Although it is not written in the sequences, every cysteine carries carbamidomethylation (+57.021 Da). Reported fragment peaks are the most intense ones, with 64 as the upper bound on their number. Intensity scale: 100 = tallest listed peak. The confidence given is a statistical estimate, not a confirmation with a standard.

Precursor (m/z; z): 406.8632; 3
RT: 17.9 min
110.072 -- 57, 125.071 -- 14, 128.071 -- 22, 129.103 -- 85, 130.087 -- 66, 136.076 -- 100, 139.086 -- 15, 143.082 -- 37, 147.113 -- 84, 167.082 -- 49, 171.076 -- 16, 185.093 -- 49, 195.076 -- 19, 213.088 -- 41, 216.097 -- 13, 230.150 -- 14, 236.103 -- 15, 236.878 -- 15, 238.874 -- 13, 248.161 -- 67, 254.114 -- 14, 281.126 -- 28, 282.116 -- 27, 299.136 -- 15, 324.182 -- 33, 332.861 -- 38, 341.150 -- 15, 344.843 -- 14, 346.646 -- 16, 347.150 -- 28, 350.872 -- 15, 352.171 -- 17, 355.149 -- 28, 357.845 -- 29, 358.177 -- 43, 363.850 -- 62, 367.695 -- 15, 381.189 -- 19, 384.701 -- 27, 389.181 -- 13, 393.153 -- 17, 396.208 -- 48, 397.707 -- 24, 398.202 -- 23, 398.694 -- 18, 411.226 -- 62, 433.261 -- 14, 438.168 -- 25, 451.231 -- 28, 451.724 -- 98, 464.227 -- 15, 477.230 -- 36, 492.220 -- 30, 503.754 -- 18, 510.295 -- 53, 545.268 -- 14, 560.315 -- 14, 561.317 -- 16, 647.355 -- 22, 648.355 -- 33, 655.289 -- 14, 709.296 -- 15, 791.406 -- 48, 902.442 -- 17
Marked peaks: 110.072 [imm H] | 128.071 [a1] | 129.103 [y1-H2O] | 130.087 [y1-NH3] | 136.076 [imm Y] | 147.113 [y1] | 185.093 [a2] | 195.076 [b2-H2O] | 213.088 [b2] | 216.097 [int. SQ] | 230.150 [y2-H2O] | 248.161 [y2] | 324.182 [y5^2+] | 355.149 [b7^2+] | 367.695 [y6^2+] | 381.189 [int. GSHV] | 396.208 [y7^2+] | 411.226 [y3] | 451.231 [y8-H2O^2+] | 451.724 [y8-NH3^2+] | 503.754 [y9^2+] | 510.295 [y4] | 647.355 [y5] | 709.296 [b7] | 791.406 [y7] | 902.442 [y8-NH3]
Assignment: [Delta:H(2)C(2)]-EGSQGSHVYTK - 85%
Modifications: an acetaldehyde adduct on the N-terminus | Matched intensity: 56% | Bond coverage: 8 of 10 | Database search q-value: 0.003 | Protein: Alpha-2-macroglobulin (A2M, Q7SIH1) | Species: Bos taurus

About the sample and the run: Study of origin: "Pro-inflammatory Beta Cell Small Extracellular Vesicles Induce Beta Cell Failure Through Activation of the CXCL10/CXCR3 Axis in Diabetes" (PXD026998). The sample comes from Mus musculus. Conditions of this sample: strain: MIN6; material: small extracellular vesicles from beta cells; treatment: pro-inflammatory cytokines. Digestion protease: trypsin. The instrument was Orbitrap Fusion Lumos, and the fragmentation method was HCD.